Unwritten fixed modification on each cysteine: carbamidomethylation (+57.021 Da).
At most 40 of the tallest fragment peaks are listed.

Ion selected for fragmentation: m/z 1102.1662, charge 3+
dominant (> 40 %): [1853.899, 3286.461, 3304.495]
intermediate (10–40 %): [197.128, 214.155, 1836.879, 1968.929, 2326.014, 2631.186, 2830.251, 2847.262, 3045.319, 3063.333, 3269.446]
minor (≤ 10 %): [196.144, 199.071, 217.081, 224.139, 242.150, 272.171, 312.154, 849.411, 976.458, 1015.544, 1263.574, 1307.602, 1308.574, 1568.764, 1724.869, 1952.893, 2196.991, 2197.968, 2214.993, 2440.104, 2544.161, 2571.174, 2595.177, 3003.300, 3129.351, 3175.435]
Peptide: QLSESESSLEMDDERYFNEMSAQGLRPR (highly likely, 90%)
Mods: none
Chemical formula: C136H214N40O52S2
Monoisotopic mass: 3303.4772 Da
Share of listed intensity explained: 66%
Bonds covered: 11 of 27
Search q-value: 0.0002
Order not shown by the fragments: Q1-L2, S3-E4, S5-E6, S8-E10, M11-D12, Y16-E19, M20-R26, P27-R28
Annotation: 272.171 -> y(2)+; 1015.544 -> y(9)+; 1568.764 -> y(13)+; 1724.869 -> y(14)+; 1853.899 -> y(15)+; 1968.929 -> y(16)+; 2214.993 -> y(18)+; 2544.161 -> y(21)+; 2631.186 -> y(22)+; 2847.262 -> y(24)+; 3063.333 -> y(26)+; 242.150 -> b(2)+; 1836.879 -> y(15)-NH3+; 976.458 -> y(16)-NH3++; 2196.991 -> y(18)-H2O+; 2197.968 -> y(18)-NH3+; 2326.014 -> y(19)-H2O+; 2440.104 -> y(20)-NH3+; 1263.574 -> y(21)-H2O++; 2830.251 -> y(24)-NH3+; 3045.319 -> y(26)-H2O+; 224.139 -> b(2)-H2O+; 312.154 -> b(3)-NH3+; 214.155 -> a(2)+; 3304.495 -> precursor+; 199.071 -> internal-SE-H2O; 217.081 -> internal-SE

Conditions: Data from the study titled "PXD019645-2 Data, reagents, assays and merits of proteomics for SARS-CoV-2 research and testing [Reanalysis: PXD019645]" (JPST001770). The proteins had been digested by trypsin. The mass spectrometer used for acquisition was Orbitrap Fusion Lumos.